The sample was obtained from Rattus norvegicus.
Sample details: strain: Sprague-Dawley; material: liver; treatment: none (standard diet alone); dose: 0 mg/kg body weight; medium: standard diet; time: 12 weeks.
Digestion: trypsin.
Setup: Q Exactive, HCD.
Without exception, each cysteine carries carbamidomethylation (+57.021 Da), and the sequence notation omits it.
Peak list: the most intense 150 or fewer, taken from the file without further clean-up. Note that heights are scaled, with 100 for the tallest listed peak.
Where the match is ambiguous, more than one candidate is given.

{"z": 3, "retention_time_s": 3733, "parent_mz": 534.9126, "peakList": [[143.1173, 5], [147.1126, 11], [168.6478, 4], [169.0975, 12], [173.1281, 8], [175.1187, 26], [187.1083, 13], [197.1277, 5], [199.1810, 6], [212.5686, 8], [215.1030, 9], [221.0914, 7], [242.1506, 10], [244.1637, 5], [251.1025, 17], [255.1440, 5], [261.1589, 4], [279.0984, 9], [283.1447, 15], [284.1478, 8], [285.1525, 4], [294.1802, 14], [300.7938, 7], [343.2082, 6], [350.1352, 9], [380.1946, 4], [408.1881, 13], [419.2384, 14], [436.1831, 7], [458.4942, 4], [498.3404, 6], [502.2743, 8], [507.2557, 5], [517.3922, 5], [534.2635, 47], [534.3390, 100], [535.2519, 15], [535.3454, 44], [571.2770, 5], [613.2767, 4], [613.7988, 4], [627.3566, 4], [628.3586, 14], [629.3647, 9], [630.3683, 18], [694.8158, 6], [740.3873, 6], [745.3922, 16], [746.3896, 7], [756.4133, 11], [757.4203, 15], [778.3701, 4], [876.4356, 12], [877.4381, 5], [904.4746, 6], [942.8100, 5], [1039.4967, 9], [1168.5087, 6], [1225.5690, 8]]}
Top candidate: VDYGEYMDKNNVR
Reliability: confident
PTMs: none | Molecular formula: C68H103N19O24S | Precursor mass error: +1.0 ppm | From protein: Single-stranded DNA-binding protein, mitochondrial (Ssbp1, P28042) | Organism: Rattus norvegicus | Residues whose order the peaks leave open: V1-D2, G4-E5, N10-V12
Matched peaks:
175.1187  y(1)
630.3683  y(5)
745.3922  y(6)
187.1083  a(2)
876.4356  y(7)
215.1030  b(2)
1039.4967  y(8)
350.1352  YGE internal
1225.5690  y(10)
502.2743  y(4)
746.3896  y(6) isotope
694.8158  y(11)++
877.4381  y(7) isotope
613.2767  y(10)++